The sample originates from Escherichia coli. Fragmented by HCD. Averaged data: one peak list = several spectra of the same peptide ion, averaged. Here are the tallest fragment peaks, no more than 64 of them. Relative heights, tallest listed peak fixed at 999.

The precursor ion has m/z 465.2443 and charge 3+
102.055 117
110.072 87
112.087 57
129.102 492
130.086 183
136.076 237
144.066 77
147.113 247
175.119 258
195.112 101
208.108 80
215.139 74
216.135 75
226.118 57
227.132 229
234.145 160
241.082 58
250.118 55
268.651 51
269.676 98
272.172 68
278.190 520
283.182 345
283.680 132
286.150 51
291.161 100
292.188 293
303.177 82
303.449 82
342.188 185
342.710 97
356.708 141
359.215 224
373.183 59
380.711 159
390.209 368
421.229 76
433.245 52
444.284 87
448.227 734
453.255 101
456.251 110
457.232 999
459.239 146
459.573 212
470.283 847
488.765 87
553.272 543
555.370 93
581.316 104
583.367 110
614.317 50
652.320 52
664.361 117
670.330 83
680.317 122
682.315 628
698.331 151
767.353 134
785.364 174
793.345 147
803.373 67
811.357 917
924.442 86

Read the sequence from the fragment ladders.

The precursor appears at m/z 465.2443 with charge 3+; its neutral mass is 1392.711 Da.

y series | from C-terminus | start H2O + H+ (19.018):
y1 175.119: +156.101 = R
y2 303.177: +128.058 = Q
y3 390.209: +87.032 = S
y4 553.272: +163.063 = Y
y5 682.315: +129.043 = E
y6 811.357: +129.042 = E
y7 924.442: +113.085 = L/I
Last y -> MH+ (whole peptide): 469.28 = unidentified residues

b-ion ladder, read starting at the N-terminus, from a single proton (1.007):
b 342.188: +341.181 = unidentified residues
b 470.283: +128.095 = K
b 583.367: +113.084 = L/I

Reading, N- to C-terminus: (341.181 Da)KLEEYSQR (unresolved stretches are given as masses). L = Leu or Ile.

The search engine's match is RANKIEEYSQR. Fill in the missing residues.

RAN accounts for the 341.181 gap (calc. 341.181).
Whole peptide: calculated 1392.711 Da, measured 1392.711.

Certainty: very strong
Peak assignments:
- immonium E, 102.055
- immonium R-NH3, 112.087
- immonium Y, 136.076
- y1, 175.119
- b4-NH3++, 227.132
- b5-H2O++, 283.182
- b5-H2O++ isotope, 283.680
- y2-NH3, 286.150
- b5++, 292.188
- y2, 303.177
- b3, 342.188
- b6++, 356.708
- y3-NH3, 373.183
- y3, 390.209
- b7++, 421.229
- b4-NH3, 453.255
- p-H2O+++, 459.239
- p-NH3+++, 459.573
- b4, 470.283
- y4, 553.272
- a5, 555.370
- b5, 583.367
- y5, 682.315
- y6-H2O, 793.345
- y6, 811.357
- y7, 924.442